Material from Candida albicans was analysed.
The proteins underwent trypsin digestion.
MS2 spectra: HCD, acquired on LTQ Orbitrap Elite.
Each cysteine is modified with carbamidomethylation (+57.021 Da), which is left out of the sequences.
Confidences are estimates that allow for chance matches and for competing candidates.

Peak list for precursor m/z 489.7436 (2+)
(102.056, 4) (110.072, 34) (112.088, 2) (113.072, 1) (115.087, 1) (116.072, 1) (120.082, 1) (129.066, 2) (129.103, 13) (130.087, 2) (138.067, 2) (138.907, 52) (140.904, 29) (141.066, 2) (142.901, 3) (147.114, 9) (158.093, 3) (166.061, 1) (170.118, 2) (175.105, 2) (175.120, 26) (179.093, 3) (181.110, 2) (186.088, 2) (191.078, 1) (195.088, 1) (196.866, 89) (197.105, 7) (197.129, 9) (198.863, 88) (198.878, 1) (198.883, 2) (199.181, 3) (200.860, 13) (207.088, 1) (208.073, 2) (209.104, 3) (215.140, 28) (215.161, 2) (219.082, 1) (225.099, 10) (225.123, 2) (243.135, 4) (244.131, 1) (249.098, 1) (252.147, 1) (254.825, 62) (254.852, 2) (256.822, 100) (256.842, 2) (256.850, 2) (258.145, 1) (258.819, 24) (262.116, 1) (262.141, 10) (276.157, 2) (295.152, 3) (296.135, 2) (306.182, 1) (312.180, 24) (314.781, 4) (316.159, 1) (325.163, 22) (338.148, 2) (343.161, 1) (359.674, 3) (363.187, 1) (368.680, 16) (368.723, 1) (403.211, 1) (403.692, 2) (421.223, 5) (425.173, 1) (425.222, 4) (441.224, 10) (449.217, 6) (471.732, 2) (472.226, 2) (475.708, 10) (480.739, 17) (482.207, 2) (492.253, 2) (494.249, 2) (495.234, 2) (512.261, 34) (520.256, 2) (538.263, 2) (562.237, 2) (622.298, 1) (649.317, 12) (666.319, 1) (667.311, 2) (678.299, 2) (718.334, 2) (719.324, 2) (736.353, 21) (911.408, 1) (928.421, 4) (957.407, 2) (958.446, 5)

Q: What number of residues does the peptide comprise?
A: It has 8 residues.

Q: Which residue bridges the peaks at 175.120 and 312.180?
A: Subtraction gives 137.060, which matches the residue mass of histidine (H) (137.059).

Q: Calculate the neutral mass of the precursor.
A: With 1.00728 as the proton mass, (m/z − 1.00728) × 2 = 977.473 Da.

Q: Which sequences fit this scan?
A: ELSHAEHR 99%

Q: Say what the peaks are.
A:
102.056 → a1
110.072 → Imm-H
112.088 → Imm-R-NH3
158.093 → y1-NH3
175.120 → y1
215.140 → a2
225.123 → b2-H2O
243.135 → b2
295.152 → y2-NH3
296.135 → int(SHA)
312.180 → y2
316.159 → y5-H2O^2
325.163 → y5^2
338.148 → int(HAE)
359.674 → y6-H2O^2
368.680 → y6^2
425.222 → y7^2
441.224 → y3
449.217 → b4-H2O
480.739 → parent-H2O^2
494.249 → y4-H2O
495.234 → y4-NH3
512.261 → y4
520.256 → b5-H2O
538.263 → b5
649.317 → y5
667.311 → b6
719.324 → y6-NH3
736.353 → y6

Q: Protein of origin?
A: Cytochrome c oxidase subunit (COX13, Q5ALV9), residues 80 to 87.

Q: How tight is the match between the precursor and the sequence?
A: Error +4.9 ppm vs. calculated m/z 489.7412.